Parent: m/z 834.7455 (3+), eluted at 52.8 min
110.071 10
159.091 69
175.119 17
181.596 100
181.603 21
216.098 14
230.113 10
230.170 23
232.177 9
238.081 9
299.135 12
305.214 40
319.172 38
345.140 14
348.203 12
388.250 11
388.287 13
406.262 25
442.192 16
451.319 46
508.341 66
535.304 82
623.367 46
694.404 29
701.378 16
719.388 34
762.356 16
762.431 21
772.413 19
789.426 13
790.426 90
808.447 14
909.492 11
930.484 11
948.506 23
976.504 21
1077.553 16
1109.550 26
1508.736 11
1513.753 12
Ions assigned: 159.091 W immonium | 216.098 TN internal | 230.113 TQ internal | 305.214 tag ion | 345.140 TQD internal | 406.262 b_1 | 451.319 y_1 | 508.341 y_2 | 535.304 b_2 | 623.367 y_3 | 694.404 y_4 | 701.378 b_4-H2O | 719.388 b_4 | 762.431 a_5 | 772.413 b_5-H2O | 790.426 b_5 | 808.447 y_5 | 909.492 y_6 | 948.506 a_6 | 976.504 b_6 | 1077.553 b_7
Matches:
1) [TMTpro]-TEPSAWTQDTGDTNAN[Deamidated]GK[TMTpro]	99%
Modified residues: a TMTpro tag on the N-terminus, deamidation on N16 and a TMTpro tag on K18; Precursor mass error: -0.8 ppm; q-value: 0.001; Observed mass: 2501.215 Da; Order taken from the database: P3-S4, Q8-D12

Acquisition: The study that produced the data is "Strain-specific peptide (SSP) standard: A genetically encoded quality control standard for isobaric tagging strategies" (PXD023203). The sample was taken from Mus musculus. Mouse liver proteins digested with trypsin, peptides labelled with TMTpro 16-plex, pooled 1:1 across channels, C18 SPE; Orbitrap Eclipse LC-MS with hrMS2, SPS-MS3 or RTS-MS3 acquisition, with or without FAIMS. Protease for the digest: trypsin. The instrument was Orbitrap Eclipse, and the fragmentation method was HCD.